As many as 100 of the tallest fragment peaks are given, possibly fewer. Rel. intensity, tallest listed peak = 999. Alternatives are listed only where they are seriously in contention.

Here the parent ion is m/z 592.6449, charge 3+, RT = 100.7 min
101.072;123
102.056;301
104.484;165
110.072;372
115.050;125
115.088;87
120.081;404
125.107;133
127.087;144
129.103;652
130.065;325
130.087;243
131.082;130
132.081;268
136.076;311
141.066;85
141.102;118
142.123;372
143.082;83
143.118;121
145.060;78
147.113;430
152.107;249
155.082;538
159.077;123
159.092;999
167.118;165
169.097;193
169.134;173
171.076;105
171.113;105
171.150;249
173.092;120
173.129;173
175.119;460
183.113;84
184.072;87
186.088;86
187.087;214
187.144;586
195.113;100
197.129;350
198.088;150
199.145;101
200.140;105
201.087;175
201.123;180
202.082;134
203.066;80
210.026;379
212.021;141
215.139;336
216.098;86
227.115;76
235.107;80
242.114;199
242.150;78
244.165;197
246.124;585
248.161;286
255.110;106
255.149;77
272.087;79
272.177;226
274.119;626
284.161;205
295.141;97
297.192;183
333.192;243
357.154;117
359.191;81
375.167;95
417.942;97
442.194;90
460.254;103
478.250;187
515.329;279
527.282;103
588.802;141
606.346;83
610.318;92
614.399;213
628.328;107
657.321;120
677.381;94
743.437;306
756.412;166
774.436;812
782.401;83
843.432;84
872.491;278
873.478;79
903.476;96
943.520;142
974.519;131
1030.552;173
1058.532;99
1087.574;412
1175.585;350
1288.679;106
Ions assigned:
147.113 y1 +K
248.161 y2 +T
478.250 y4 +TE
606.346 y5 +K
677.381 y6 +A
774.436 y7 +P
903.476 y8 +E
974.519 y9 +A
1175.585 y12 +GGS
1288.679 y13 +L
215.139 b2 +LT
129.103 y1-H2O
130.087 y1-NH3
359.191 y3-H2O
197.129 b2-H2O
284.161 b3-H2O
187.144 a2
184.072 internal GGS-H2O
198.088 internal GSA-H2O
202.082 internal GGS
216.098 internal GSA
297.192 internal PAK
357.154 internal TSW-H2O
375.167 internal TSW
527.282 internal PAKTE
628.328 internal PAKTET
102.056 immonium E
159.092 immonium W
Suggested sequence: LTSWLGGSAEPAKTETK, 99%
Formula: C78H126N20O27; Calculated mass: 1774.9101 Da; Intensity explained: 36%; Cleavages seen: 11 of 16; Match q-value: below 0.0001; Source protein: Ribonuclease E (rne, A0A0H3LUC4); Protein's organism: Bordetella bronchiseptica

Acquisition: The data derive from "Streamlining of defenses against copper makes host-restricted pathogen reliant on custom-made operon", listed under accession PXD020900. In terms of species, the sample is from Bordetella bronchiseptica. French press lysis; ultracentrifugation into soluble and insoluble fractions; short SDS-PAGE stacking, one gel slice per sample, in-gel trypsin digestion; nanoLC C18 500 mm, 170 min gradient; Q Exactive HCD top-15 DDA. Sample details: material: cells; medium: Stainer-Scholte medium. The digest was prepared with trypsin. Acquired on Q Exactive.